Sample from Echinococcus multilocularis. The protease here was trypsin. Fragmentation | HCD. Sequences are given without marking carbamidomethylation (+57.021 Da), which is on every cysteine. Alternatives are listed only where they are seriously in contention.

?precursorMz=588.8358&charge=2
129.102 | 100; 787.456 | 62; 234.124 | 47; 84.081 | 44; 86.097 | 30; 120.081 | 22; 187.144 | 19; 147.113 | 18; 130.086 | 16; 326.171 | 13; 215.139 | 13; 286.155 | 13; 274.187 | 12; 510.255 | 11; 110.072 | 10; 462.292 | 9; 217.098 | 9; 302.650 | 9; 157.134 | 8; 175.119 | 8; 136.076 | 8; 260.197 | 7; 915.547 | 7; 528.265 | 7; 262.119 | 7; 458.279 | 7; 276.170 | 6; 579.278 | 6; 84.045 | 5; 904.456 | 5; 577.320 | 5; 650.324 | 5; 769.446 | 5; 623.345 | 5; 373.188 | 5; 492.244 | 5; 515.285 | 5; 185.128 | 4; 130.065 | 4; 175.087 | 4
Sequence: NFKPLDTTIK
Probability correct: 0.99
Modifications: none
Elemental formula: C54H89N13O16
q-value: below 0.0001
Protein: Glucose-6-phosphate isomerase (PGI, A7LKP5)
Position in protein: 10-19
Protein's organism: Echinococcus multilocularis
Precursor neutral mass: 1175.657 Da
Peak assignments: 147.11 [y1], 260.20 [y2], 462.29 [y4], 577.32 [y5], 787.46 [y7], 915.55 [y8], 458.28 [y8^2], 262.12 [b2], 129.10 [y1-H2O], 130.09 [y1-NH3], 769.45 [y7-H2O], 373.19 [b3-NH3], 234.12 [a2], 187.14 [int TI-CO], 215.14 [int TI], 276.17 [int FK], 326.17 [int PLD], 528.27 [int PLDTT], 84.08 [imm K-NH3], 86.10 [imm L/I], 120.08 [imm F]